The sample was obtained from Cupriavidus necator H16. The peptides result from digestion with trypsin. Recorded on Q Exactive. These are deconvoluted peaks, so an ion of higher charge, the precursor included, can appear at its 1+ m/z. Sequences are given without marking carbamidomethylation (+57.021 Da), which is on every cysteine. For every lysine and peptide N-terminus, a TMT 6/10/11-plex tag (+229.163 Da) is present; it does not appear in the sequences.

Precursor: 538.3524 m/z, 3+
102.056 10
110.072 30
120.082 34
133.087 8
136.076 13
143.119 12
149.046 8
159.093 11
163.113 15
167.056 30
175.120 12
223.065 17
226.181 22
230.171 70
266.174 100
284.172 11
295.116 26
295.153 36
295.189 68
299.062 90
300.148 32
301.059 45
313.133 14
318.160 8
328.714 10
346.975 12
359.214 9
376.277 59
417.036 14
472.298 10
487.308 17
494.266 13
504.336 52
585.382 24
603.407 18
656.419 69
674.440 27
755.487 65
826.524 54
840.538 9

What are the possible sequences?
- ELIAVALAVQK | secure, 99%

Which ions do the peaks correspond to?
102.056  immonium E
230.171  whole tag
359.214  b1+
376.277  y1+
472.298  b2+
487.308  y2-NH3+
504.336  y2+
585.382  b3+
603.407  y3+
656.419  b4+
674.440  y4+
755.487  b5+
826.524  b6+

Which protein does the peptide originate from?
Uncharacterized protein H16_B0147 (H16_B0147, P27749), residues 49 to 59.